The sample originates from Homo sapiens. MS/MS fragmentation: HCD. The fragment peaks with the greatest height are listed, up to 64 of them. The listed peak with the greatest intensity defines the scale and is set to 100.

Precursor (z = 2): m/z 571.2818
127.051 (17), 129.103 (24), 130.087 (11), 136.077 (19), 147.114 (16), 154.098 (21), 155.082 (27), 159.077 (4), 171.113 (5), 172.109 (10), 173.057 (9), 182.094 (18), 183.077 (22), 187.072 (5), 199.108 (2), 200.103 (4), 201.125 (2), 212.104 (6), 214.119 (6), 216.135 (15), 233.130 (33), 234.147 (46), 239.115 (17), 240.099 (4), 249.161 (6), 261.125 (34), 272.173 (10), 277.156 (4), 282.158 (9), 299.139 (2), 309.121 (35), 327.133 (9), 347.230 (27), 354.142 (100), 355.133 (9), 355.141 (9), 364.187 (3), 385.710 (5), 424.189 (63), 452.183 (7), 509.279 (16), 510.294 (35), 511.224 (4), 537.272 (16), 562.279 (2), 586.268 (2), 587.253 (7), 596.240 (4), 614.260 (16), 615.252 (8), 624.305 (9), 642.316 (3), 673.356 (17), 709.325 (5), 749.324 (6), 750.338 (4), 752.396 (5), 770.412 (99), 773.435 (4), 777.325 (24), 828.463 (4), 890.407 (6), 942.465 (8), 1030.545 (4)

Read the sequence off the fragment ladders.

The neutral mass is 1140.549 Da for the 2+ precursor at m/z 571.2818.

We read the y series from the C-terminus, starting from water plus a proton (19.018):
y1 147.114: +128.096 = K
y2 234.147: +87.033 = S
y3 347.230: +113.083 = L/I
y4 510.294: +163.064 = Y
y5 673.356: +163.062 = Y
y6 770.412: +97.056 = P
y8 942.465: +172.053 = tentatively D + G, order unknown
What is left from the last y ion to MH+: 199.09 = tentatively A + Q, order unknown

From these steps alone: <199.09><172.053>PYYLSK. L is written for L/I.

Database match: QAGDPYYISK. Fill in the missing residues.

Gap 199.09 -> QA (199.096)
Gap 172.053 -> GD (172.048)
The whole peptide comes to 1140.545 Da, against 1140.549 measured.

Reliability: 99%
Annotation:
147.11  y1
234.15  y2
347.23  y3
510.29  y4
673.36  y5
770.41  y6
385.71  y6²⁺
942.47  y8
200.10  b2
129.10  y1-H2O
130.09  y1-NH3
216.14  y2-H2O
752.40  y6-H2O
182.09  b2-H2O
183.08  b2-NH3
239.12  b3-H2O
240.10  b3-NH3
354.14  b4-H2O
452.18  b5-NH3
614.26  b6-H2O
777.33  b7-H2O
890.41  b8-H2O
172.11  a2
562.28  precursor-H2O²⁺
173.06  int GD
201.13  int IS
233.13  int PY-CO
249.16  int YI-CO
261.13  int PY
277.16  int YI
299.14  int YY-CO
327.13  int YY
364.19  int YIS
424.19  int PYY
537.27  int PYYI
624.31  int PYYIS
136.08  imm(Y)